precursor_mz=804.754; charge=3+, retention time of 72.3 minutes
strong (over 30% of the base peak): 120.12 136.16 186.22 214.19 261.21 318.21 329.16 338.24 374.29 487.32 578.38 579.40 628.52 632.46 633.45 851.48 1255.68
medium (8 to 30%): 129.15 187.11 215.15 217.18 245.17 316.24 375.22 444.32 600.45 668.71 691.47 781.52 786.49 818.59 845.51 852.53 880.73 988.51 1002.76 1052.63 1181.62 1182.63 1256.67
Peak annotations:
120.12 imm. F
136.16 imm. Y
186.22 y3 2+
338.24 b3
628.52 y11 2+
668.71 b13-H2O 2+ or y18 3+
851.48 y7
880.73 y16 2+
988.51 y8
1002.76 y18 2+
1255.68 y11
1256.67 y11 13C
Ranked matches:
- [-17.0265]-QLLAPFAQAYAPVAHPYGYVPR: probable, 90%
Mods: cyclisation to pyroglutamate on the N-terminus | Residues whose order the peaks leave open: Q1-L3, P5-F6, A7-A11, P12-A14, P16-Y19, V20-R22

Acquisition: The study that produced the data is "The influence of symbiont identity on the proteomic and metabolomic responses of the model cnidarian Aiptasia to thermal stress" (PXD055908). The sample is from Exaiptasia diaphana. Experimental condition: material: host tissue fraction (symbionts removed). Digest: trypsin. Instrument and fragmentation method: Orbitrap Fusion Lumos, HCD. Fragment m/z values are accurate only to about 0.5.